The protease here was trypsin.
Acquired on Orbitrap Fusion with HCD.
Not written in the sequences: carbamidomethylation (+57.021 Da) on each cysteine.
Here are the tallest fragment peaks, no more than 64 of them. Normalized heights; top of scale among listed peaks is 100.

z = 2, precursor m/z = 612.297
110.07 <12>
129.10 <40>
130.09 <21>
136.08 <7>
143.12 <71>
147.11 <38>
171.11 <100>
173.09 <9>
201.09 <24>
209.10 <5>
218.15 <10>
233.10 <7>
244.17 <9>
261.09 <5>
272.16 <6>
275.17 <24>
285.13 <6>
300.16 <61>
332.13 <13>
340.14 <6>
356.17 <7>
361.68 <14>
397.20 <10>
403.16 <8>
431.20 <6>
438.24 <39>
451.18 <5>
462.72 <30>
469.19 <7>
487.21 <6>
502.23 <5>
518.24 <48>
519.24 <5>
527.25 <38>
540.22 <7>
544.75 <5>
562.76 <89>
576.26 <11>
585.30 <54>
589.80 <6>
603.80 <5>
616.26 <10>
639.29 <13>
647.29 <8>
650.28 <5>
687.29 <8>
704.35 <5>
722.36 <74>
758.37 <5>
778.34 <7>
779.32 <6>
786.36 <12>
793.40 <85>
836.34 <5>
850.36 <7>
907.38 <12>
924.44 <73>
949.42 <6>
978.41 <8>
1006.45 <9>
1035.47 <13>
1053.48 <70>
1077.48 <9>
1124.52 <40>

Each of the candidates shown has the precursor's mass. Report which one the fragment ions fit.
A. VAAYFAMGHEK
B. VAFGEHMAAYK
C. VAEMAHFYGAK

C fits best. How many b and y ions does each candidate match? 7 for A, 7 for B and 24 for C.

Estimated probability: 99%
Peak assignments:
mz,ion
147.11,y1
218.15,y2
275.17,y3
438.24,y4
585.30,y5
722.36,y6
361.68,y6^2
793.40,y7
397.20,y7^2
924.44,y8
462.72,y8^2
1053.48,y9
527.25,y9^2
1124.52,y10
562.76,y10^2
171.11,b2
300.16,b3
431.20,b4
502.23,b5
639.29,b6
786.36,b7
949.42,b8
1006.45,b9
1077.48,b10
129.10,y1-18
130.09,y1-17
1035.47,y9-18
518.24,y9-18^2
143.12,a2
272.16,a3
758.37,a7
173.09,internal-AE-28
201.09,internal-AE
209.10,internal-AH
233.10,internal-EM-28
261.09,internal-EM
285.13,internal-HF
332.13,internal-AEM
340.14,internal-MAH
356.17,internal-AHF
403.16,internal-AEMA
469.19,internal-EMAH
487.21,internal-MAHF
519.24,internal-AHFY
110.07,imm(H)
136.08,imm(Y)